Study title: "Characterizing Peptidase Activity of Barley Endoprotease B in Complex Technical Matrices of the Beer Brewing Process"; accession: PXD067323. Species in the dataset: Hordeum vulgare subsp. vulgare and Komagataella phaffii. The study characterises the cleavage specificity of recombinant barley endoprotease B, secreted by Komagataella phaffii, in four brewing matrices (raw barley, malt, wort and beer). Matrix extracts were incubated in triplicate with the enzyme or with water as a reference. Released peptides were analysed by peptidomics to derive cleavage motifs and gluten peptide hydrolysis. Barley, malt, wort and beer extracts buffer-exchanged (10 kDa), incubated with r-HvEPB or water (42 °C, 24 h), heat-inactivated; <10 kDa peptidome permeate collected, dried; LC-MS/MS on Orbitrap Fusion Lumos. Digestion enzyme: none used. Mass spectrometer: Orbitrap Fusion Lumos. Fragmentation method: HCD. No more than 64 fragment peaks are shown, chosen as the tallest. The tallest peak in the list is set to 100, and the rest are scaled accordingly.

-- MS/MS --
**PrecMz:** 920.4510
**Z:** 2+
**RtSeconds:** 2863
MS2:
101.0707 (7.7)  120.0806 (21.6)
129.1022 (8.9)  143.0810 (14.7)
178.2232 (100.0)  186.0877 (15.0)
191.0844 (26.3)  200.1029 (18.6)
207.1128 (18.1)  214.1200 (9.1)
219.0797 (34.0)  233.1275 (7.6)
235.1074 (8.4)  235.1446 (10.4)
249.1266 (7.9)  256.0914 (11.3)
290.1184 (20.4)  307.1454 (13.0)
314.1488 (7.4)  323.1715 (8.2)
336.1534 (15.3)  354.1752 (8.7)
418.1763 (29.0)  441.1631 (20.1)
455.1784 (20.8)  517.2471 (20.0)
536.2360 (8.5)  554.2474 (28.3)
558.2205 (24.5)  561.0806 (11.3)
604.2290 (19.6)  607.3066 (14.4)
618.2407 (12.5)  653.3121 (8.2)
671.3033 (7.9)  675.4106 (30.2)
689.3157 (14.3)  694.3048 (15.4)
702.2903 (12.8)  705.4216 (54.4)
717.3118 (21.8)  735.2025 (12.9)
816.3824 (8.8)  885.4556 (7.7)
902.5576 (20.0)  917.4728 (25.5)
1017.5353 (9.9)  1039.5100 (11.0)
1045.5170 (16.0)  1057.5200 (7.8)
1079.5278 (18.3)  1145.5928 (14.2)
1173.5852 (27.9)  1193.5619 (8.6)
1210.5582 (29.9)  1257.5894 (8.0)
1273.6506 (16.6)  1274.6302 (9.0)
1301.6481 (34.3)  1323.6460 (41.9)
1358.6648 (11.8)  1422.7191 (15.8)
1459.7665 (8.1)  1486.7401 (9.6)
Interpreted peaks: {"y9": 1079.5278, "y10": 1210.5582, "y11": 1323.6460, "y12": 1422.7191, "b2": 219.0797, "b3": 290.1184, "b4": 418.1763, "b5": 517.2471, "b8": 917.4728, "b9": 1045.5170, "b10": 1173.5852, "b11": 1301.6481, "b12": 1358.6648, "b13": 1486.7401, "y2-H2O": 249.1266, "y3-H2O": 336.1534, "y11-H2O++": 653.3121, "a2": 191.0844, "a9": 1017.5353, "a10": 1145.5928, "a11": 1273.6506, "internal QQG": 314.1488, "Q immonium": 101.0707, "F immonium": 120.0806}
Top candidate: SMAQVIMRQQQGQSFT
How sure: almost certain
Elemental formula: C76H126N24O25S2
Calculated monoisotopic mass: 1838.8767 Da
Intensity explained: 41%
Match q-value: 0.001
Observed mass: 1838.887 Da